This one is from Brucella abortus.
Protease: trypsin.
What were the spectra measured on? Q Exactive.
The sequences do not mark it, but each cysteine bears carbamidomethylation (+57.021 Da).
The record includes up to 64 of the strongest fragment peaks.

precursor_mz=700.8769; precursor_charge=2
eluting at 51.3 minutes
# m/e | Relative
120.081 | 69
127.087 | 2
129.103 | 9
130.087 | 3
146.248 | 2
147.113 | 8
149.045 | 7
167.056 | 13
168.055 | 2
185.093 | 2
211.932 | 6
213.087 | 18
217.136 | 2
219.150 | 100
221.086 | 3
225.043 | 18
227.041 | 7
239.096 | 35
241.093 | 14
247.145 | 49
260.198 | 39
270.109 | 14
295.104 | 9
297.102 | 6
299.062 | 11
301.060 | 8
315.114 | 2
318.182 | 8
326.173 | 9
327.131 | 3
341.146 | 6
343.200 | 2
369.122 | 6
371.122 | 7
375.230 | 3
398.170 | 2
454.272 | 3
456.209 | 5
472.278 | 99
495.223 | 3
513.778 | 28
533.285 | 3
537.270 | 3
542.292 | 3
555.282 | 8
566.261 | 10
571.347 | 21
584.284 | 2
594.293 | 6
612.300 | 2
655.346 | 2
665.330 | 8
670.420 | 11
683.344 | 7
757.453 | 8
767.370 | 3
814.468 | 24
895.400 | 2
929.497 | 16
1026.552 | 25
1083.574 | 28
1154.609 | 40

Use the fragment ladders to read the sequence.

The neutral mass is 1399.739 Da for the 2+ precursor at m/z 700.8769.

Stepping through the y ions from the C-terminus, beginning from water plus a proton (19.018):
y1 147.113: +128.095 = K
y2 260.198: +113.085 = L/I
y4 472.278: +212.080 = a gap that could be D + P
y5 571.347: +99.069 = V
y6 670.420: +99.073 = V
y7 757.453: +87.033 = S
y8 814.468: +57.015 = G
y9 929.497: +115.029 = D
y10 1026.552: +97.055 = P
y11 1083.574: +57.022 = G
y12 1154.609: +71.035 = A
MH+ - last y ion: 246.14 = a gap that could be F + V

b ions read from the N-terminal end; the starting point is a proton (1.007):
b2 247.145: +246.138 = a gap that could be F + V
b3 318.182: +71.037 = A

That gives <gap 246.138>AGPDGSVV<gap 212.080>LK; these steps do not settle the rest. Each L may be isoleucine.

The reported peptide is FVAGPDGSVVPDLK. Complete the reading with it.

- FV: calculated 246.137, observed 246.138
- PD: calculated 212.080, observed 212.080
The whole peptide comes to 1399.735 Da, against 1399.739 measured.

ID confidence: confident
Assigned peaks: 120.081: imm. F, 129.103: y_1-H2O+, 130.087: y_1-NH3+, 147.113: y_1+, 185.093: int PD-CO, 213.087: int PD, 219.150: a_2+, 247.145: b_2+, 260.198: y_2+, 270.109: int GPD, 318.182: b_3+, 326.173: int PDL, 327.131: int GPDG, 341.146: int AGPD, 343.200: int GSVV, 454.272: y_4-H2O+, 456.209: int PDGSV, 472.278: y_4+, 513.778: y_10++, 533.285: y_11-H2O++, 542.292: y_11++, 555.282: int PDGSVV, 571.347: y_5+, 670.420: y_6+, 757.453: y_7+, 814.468: y_8+, 929.497: y_9+, 1026.552: y_10+, 1083.574: y_11+, 1154.609: y_12+